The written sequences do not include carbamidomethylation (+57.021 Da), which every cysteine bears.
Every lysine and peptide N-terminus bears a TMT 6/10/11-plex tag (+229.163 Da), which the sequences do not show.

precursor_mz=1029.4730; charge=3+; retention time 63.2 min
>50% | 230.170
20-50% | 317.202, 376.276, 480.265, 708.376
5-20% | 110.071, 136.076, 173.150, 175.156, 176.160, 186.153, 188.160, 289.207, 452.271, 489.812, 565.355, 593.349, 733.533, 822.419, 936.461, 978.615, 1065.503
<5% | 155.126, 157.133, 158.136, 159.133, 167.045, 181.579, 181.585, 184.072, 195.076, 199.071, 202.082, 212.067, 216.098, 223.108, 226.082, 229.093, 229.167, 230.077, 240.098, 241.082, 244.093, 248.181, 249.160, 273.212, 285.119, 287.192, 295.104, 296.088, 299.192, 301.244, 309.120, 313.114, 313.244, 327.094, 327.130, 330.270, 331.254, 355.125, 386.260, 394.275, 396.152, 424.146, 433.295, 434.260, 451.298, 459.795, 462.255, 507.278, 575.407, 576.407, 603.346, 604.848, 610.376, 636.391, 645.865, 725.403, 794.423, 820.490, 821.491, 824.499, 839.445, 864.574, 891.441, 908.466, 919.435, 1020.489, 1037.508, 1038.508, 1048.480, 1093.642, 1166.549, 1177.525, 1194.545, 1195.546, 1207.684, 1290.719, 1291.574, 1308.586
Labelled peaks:
376.276  y1 +K
733.533  y2 +K
864.574  y3 +M
978.615  y4 +N
489.812  y4++
1093.642  y5 +D
1207.684  y6 +N
317.202  b1 +S
480.265  b2 +Y
593.349  b3 +L
708.376  b4 +D
822.419  b5 +N
936.461  b6 +N
1065.503  b7 +E
1194.545  b8 +E
1308.586  b9 +N
1290.719  y7-CH4SO
462.255  b2-H2O
919.435  b6-NH3
1048.480  b7-NH3
1177.525  b8-NH3
1291.574  b9-NH3
289.207  a1
452.271  a2
565.355  a3
794.423  a5
908.466  a6
1037.508  a7
1166.549  a8
202.082  DN-CO internal
216.098  NE-CO internal
226.082  NE-H2O internal
229.093  NN internal
230.077  DN internal
244.093  NE internal
603.346  NMK internal
136.076  imm. Y
230.170  tag ion
1038.508  a7 isotope
1195.546  b8 isotope
Best hit: SYLDNNEENS[+79.9663]EQM[+15.9949]NDNMKK - firm, 99%
Elemental formula: C115[13C]12H204N30[15N]3O49PS2
Error: -0.2 ppm
Share of listed intensity explained: 70%
Organism: Plasmodium falciparum

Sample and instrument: The sample derives from Plasmodium falciparum 3D7. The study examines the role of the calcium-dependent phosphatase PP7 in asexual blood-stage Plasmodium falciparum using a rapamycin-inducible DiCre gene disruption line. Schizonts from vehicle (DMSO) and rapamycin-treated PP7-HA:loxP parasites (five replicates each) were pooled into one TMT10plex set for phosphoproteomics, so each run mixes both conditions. Digestion of the proteins employed trypsin. These are HCD spectra acquired on Orbitrap Eclipse.